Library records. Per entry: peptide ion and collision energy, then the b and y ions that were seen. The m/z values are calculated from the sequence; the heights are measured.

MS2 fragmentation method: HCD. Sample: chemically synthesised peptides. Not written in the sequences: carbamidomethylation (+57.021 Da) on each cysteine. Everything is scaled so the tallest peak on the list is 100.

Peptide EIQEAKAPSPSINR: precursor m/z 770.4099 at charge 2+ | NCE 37
175.119 ... 7 (y1)
243.134 ... 4 (b2)
289.162 ... 2 (y2)
371.193 ... 12 (b3)
385.706 ... 1 (b7^2)
385.711 ... 1 (y7^2)
402.246 ... 1 (y3)
485.277 ... 1 (y9^2)
489.278 ... 1 (y4)
500.235 ... 7 (b4)
520.796 ... 1 (y10^2)
571.272 ... 2 (b5)
586.331 ... 12 (y5)
649.347 ... 1 (y12^2)
673.363 ... 5 (y6)
705.889 ... 1 (y13^2)
770.404 ... 100 (b7)
770.416 ... 100 (y7)
841.453 ... 52 (y8)
969.548 ... 28 (y9)
1040.585 ... 21 (y10)
1169.627 ... 14 (y11)
1297.686 ... 5 (y12)

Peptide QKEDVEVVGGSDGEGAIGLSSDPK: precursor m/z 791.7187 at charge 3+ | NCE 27
147.113 ... 10 (y1)
244.166 ... 63 (y2)
365.174 ... 2 (b6^2)
408.727 ... 3 (y8^2)
414.709 ... 12 (b7^2)
446.225 ... 7 (y4)
464.243 ... 4 (b8^2)
533.257 ... 28 (y5)
600.299 ... 2 (b5)
622.294 ... 3 (b12^2)
646.341 ... 13 (y6)
666.818 ... 2 (y14^2)
695.328 ... 7 (y15^2)
703.362 ... 100 (y7)
715.326 ... 16 (b14^2)
723.839 ... 8 (y16^2)
729.341 ... 16 (b6)
743.836 ... 10 (b15^2)
773.373 ... 23 (y17^2)
779.355 ... 17 (b16^2)
816.446 ... 48 (y8)
828.410 ... 32 (b7)
835.897 ... 3 (b17^2)
887.483 ... 16 (y9)
927.478 ... 23 (b8)
944.505 ... 52 (y10)
984.500 ... 3 (b9)
1041.521 ... 4 (b10)
1073.547 ... 8 (y11)
1128.553 ... 4 (b11)
1130.569 ... 18 (y12)
1243.580 ... 3 (b12)
1245.596 ... 11 (y13)
1332.628 ... 3 (y14)
1389.649 ... 6 (y15)
1429.644 ... 3 (b14)
1446.671 ... 13 (y16)

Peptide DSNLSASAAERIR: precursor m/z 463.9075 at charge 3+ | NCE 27
175.119 ... 14 (y1)
203.066 ... 8 (b2)
288.203 ... 2 (y2)
317.109 ... 8 (b3)
401.730 ... 9 (y7^2)
430.193 ... 2 (b4)
437.249 ... 36 (y8^2)
480.765 ... 100 (y9^2)
537.307 ... 44 (y10^2)
594.328 ... 41 (y11^2)
637.844 ... 2 (y12^2)